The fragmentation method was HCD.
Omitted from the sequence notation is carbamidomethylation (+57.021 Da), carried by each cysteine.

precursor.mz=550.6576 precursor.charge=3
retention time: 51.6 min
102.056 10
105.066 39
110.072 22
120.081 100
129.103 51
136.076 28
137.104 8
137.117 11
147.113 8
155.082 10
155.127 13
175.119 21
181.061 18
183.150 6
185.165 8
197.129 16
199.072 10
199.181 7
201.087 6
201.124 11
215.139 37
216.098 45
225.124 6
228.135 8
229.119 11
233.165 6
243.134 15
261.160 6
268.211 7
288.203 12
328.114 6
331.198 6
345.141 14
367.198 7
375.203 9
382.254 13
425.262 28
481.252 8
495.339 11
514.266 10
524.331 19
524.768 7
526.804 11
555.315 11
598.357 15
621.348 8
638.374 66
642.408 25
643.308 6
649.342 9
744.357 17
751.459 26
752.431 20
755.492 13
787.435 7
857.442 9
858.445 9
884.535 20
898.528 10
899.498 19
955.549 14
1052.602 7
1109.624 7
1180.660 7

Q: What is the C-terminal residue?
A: Arginine [R].

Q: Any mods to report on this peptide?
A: No, there is none to report.

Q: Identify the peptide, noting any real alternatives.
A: KVEIAGPGFINVHLR
Conf.: confident
Alternative assignments: -

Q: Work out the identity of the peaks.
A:
120.081  imm(F)
638.374  y5
215.139  internal EI-CO
425.262  y3
751.459  y6
110.072  imm(H)
175.119  y1
752.431  b8
899.498  b9
524.331  y4
598.357  b6
243.134  internal EI
955.549  y8
288.203  y2
555.315  y10++
526.804  y9++
229.119  internal VE
201.124  internal VE-CO
898.528  y7
102.056  imm(E)
155.082  internal GP
375.203  internal FIN
228.135  internal IN
621.348  y5-NH3
1109.624  y10
1052.602  y9
1180.660  y11
261.160  internal FI
225.124  internal EI-H2O
233.165  internal FI-CO